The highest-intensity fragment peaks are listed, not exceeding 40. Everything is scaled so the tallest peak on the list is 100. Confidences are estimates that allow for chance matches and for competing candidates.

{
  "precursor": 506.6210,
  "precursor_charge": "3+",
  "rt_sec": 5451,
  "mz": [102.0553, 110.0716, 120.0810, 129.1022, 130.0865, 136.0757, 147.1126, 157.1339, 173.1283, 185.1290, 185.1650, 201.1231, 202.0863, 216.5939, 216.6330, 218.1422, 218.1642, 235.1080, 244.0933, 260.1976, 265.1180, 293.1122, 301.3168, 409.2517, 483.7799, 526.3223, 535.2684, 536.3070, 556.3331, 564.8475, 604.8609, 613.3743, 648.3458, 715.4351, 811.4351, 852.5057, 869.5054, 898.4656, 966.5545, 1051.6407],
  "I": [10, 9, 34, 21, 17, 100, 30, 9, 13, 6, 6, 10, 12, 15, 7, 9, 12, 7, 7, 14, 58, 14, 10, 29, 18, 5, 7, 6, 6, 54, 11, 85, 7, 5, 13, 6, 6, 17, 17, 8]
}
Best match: YEPPFRGLLANLK [fairly high, 90%]
Formula: C72H112N18O18
Error: +0.6 ppm
Bonds covered: 4 of 12
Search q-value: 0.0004
Fragment ions:
- 102.0553: Imm-E
- 120.0810: Imm-F
- 129.1022: y1-H2O
- 130.0865: y1-NH3
- 136.0757: Imm-Y
- 147.1126: y1
- 157.1339: internal-LA-CO
- 185.1290: internal-LA
- 260.1976: y2
- 265.1180: a2
- 293.1122: b2
- 409.2517: y11+++
- 556.3331: y10-NH3++
- 564.8475: y10++
- 604.8609: y11-NH3++
- 613.3743: y11++

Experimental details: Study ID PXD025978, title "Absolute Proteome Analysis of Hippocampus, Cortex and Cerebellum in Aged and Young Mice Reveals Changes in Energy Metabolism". The material is from Mus musculus. Conditions of this sample: strain: C57BL/10J; extract: SDS lysate, MED FASP LysC and trypsin digest. For digestion, trypsin was used. Instrument: Q Exactive HF (fragmentation by HCD).